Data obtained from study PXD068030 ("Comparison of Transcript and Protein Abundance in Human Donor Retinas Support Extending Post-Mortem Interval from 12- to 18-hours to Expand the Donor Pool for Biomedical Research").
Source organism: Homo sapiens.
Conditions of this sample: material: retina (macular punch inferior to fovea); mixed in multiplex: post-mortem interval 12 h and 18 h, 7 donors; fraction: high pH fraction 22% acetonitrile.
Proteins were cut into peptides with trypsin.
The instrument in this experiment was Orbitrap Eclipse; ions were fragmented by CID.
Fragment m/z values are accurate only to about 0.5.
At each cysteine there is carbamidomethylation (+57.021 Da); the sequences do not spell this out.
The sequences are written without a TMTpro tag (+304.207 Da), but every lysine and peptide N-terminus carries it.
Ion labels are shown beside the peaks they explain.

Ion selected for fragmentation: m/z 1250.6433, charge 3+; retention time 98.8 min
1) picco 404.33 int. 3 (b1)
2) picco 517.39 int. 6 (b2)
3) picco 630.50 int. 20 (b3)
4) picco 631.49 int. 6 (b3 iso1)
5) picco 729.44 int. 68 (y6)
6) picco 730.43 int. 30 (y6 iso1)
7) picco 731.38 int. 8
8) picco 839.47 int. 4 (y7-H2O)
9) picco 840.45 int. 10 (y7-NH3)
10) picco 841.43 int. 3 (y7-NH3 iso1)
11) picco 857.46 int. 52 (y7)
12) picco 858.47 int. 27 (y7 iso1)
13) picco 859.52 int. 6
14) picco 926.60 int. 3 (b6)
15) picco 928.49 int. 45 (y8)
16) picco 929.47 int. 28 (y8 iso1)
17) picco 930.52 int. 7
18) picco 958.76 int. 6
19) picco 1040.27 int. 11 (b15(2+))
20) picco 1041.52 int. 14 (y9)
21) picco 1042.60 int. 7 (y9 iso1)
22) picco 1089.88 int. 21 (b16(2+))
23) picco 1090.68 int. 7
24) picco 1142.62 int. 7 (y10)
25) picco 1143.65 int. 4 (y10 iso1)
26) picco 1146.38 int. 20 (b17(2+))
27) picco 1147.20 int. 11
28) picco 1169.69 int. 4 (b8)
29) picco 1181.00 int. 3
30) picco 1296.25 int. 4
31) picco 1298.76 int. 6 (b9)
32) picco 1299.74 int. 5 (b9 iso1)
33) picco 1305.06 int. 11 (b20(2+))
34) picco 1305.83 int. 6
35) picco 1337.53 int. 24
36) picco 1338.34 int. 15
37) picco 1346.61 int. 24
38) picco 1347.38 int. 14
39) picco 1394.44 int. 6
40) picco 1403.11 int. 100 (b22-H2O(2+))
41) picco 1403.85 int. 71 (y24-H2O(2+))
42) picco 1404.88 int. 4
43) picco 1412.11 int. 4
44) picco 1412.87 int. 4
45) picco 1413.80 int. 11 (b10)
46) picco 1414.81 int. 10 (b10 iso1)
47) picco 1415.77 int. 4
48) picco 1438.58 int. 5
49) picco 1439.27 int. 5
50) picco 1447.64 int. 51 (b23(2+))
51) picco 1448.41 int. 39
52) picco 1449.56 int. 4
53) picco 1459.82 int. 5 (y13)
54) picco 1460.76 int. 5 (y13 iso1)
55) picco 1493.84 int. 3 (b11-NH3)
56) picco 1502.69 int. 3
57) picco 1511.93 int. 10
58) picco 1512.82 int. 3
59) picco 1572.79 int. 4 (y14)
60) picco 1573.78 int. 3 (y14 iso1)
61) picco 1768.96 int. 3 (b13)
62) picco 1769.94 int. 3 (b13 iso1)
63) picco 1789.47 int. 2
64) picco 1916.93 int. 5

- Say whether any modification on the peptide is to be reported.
  Negative.

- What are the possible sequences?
  VLLPAQDQEDPEEFYVLSETTLAQPQSLER, probability 99%

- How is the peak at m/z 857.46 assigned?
  The ion observed at m/z 857.46 is y7. It represents the last 7 residues (QPQSLER), charge 1+.